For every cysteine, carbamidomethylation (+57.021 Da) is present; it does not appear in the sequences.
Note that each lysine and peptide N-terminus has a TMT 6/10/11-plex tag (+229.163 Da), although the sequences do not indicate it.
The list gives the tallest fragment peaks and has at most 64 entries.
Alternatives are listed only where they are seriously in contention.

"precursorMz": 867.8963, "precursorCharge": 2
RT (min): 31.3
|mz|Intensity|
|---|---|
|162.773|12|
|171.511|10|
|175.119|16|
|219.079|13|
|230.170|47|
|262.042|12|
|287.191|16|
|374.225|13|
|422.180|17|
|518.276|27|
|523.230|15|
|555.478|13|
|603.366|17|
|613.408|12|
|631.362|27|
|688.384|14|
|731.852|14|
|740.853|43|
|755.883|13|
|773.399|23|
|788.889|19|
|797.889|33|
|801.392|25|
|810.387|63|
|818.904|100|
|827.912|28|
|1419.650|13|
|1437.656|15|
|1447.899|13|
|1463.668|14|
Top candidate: GSSGLGGGS(+79.97)SRTSCR 0.45 or GSSGLGGGSS(+79.97)RTSCR 0.40 or GSSGLGGGSSRT(+79.97)SCR 0.10
These differ only in where the modification sits.
Protein match: Keratin, type I cytoskeletal 17 (KRT17, Q04695)
Species: Homo sapiens
Measured neutral mass: 1733.778 Da
Peak identities (best match):
175.119: y1
230.170: cleaved tag
287.191: b1
374.225: b2
422.180: y3
518.276: b4
523.230: y4
603.366: a5
631.362: b5
688.384: b6
731.852: b14-H3PO4^2+
818.904: parent-H3PO4^2+

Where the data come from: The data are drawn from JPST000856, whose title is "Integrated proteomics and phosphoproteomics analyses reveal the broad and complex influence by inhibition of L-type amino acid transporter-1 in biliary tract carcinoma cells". The sample was prepared from Homo sapiens. Recorded for this sample: strain: KKU-213; material: biliary tract cancer cells; extract: IMAC phosphopeptide enrichment. The proteins had been digested by trypsin. Mass spectrometer used: Q Exactive.